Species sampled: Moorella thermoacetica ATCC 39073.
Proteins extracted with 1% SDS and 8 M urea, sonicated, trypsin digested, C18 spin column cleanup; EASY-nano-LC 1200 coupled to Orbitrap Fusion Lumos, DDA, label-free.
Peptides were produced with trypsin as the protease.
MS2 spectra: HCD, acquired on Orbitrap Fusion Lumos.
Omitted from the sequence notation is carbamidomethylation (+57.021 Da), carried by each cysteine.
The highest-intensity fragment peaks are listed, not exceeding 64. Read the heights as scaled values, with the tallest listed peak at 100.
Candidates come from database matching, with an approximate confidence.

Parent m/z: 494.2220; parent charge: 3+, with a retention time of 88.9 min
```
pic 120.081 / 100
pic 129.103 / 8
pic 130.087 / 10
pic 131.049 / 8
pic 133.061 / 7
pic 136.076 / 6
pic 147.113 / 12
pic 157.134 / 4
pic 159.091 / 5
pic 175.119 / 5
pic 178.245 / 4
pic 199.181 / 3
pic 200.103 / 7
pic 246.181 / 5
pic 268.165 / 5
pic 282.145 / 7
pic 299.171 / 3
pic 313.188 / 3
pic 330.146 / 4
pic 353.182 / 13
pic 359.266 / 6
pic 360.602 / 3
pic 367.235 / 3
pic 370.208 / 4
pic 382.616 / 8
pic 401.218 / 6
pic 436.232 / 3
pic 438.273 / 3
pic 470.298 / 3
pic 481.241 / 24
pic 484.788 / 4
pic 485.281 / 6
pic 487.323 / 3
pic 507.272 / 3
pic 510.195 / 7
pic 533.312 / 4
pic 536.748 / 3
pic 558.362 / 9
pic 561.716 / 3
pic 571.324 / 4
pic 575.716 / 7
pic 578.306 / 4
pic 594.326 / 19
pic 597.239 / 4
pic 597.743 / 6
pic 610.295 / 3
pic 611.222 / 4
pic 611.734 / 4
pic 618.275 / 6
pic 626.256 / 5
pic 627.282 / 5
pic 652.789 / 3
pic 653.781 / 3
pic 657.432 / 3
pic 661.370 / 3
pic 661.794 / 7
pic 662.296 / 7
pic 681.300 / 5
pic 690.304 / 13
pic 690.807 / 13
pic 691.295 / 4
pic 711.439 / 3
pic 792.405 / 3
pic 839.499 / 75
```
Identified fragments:
129.103: y1-H2O
130.087: y1-NH3
136.076: Y immonium
147.113: y1
533.312: y5
536.748: y10++
597.239: b6
618.275: y11++
652.789: y12-H2O++
661.794: y12++
662.296: y12++ isotope
681.300: y13-H2O++
690.304: y13++
690.807: y13++ isotope
Hits: {"TGSYGMEALAMAIK with a calcium ion in place of two protons (+37.947 Da) (unlocalised)": "weak"}
Precursor neutral mass: 1479.644 Da